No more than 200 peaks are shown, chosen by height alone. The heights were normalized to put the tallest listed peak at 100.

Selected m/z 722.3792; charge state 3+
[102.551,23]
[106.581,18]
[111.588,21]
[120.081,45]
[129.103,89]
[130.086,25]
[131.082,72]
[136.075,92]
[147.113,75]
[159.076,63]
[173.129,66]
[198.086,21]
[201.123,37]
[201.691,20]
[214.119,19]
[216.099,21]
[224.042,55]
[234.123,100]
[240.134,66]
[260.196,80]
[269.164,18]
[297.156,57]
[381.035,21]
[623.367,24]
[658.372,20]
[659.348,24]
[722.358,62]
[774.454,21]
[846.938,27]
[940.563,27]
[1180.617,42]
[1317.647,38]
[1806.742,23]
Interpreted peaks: 129.103 [y(1)-18] | 130.086 [y(1)-17] | 131.082 [a(2)] | 136.075 [immonium Y] | 147.113 [y(1)] | 159.076 [b(2)] | 173.129 [internal TV-28] | 198.086 [internal NT-18] | 201.123 [internal TV] | 214.119 [internal VN] | 216.099 [internal NT] | 240.134 [b(3)-18] | 260.196 [y(2)] | 623.367 [y(5)] | 659.348 [y(11)^2] | 846.938 [y(14)^2] | 1180.617 [y(10)]
Shortlist:
- GTVNTVIYHNDTNLYTVLK | fairly high
Chemical formula: C97H153N25O31; Calculated mass: 2164.1164 Da; Error: -0.3 ppm; Share of listed intensity explained: 60%; Bond coverage: 7 of 18; Precursor neutral mass: 2164.116 Da; Stretches of unproven order: G1-T2, V3-T5, V6-Y8, N10-L14, Y15-V17

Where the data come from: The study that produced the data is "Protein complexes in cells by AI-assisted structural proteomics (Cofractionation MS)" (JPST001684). The sample material stems from Bacillus subtilis subsp. subtilis str. 168. Experimental condition: strain: 168. Digestion was done with trypsin. The instrument was Q Exactive.